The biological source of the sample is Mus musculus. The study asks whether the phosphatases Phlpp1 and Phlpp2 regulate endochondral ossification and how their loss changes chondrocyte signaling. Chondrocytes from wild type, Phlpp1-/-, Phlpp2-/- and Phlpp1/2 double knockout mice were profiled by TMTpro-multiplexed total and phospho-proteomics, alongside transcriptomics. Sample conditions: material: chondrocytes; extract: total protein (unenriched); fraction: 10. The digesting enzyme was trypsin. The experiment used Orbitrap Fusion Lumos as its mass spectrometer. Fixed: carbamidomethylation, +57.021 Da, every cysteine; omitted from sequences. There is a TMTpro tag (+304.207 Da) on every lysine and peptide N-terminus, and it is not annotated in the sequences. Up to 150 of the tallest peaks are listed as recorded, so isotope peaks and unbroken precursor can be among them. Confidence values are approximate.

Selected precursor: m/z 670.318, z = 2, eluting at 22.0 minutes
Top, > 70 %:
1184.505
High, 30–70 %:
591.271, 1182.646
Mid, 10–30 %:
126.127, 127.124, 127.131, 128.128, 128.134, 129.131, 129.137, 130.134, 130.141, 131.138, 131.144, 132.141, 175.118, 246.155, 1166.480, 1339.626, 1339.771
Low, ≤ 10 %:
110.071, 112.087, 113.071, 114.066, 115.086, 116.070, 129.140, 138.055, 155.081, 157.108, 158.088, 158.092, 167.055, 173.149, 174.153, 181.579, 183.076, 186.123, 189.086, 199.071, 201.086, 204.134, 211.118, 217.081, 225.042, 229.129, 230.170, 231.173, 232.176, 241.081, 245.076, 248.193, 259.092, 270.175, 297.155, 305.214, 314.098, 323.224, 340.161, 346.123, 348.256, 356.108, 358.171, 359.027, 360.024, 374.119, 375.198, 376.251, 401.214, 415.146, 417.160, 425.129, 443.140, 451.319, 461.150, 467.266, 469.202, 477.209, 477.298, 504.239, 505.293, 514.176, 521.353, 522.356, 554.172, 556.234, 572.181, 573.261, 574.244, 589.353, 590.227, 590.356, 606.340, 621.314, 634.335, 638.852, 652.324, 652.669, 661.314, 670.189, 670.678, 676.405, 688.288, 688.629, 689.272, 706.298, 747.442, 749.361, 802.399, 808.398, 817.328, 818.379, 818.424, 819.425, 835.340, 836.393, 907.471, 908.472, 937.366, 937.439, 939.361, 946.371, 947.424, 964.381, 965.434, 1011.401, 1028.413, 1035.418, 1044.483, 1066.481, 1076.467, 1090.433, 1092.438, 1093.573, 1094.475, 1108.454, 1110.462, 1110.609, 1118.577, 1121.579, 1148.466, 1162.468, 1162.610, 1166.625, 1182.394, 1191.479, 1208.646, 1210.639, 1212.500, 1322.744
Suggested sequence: AEEDSEEAR
Confidence: near certain
Modifications: only the fixed ones
Formula: C47[13C]7H87N13[15N]2O24
Calculated monoisotopic mass: 1338.6224 Da
Cleavages seen: 8 of 8
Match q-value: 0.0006
Protein's organism: Mus musculus
Identified fragments: 591.271 y5, 130.134 reporter ion, 126.127 reporter ion, 130.141 reporter ion, 127.124 reporter ion, 128.128 reporter ion, 129.131 reporter ion, 1339.626 parent, 129.137 reporter ion, 128.134 reporter ion, 131.144 reporter ion, 131.138 reporter ion, 127.131 reporter ion, 246.155 y2, 132.141 reporter ion, 175.118 y1, 749.361 b4, 375.198 y3, 706.298 y6, 835.340 y7, 965.434 b6, 158.092 y1-NH3, 505.293 b2, 229.129 y2-NH3, 376.251 b1, 1094.475 b7, 836.393 b5, 634.335 b3, 964.381 y8, 305.214 cleaved tag, 937.439 a6, 346.123 int SEE, 112.087 imm(R-NH3), 689.272 y6-NH3, 504.239 y4, 818.379 b5-H2O, 573.261 y5-H2O, 348.256 a1, 358.171 y3-NH3, 461.150 int EEDS, 374.119 int EED, 157.108 y1-H2O, 947.424 b6-H2O, 574.244 y5-NH3, 356.108 int EED-H2O, 661.314 parent-H2O^2, 477.298 a2, 1066.481 a7, 946.371 y8-H2O, 817.328 y7-H2O, 808.398 a5, 606.340 a3, 688.288 y6-H2O, 129.140 reporter ion, 1076.467 b7-H2O, 417.160 int SEEA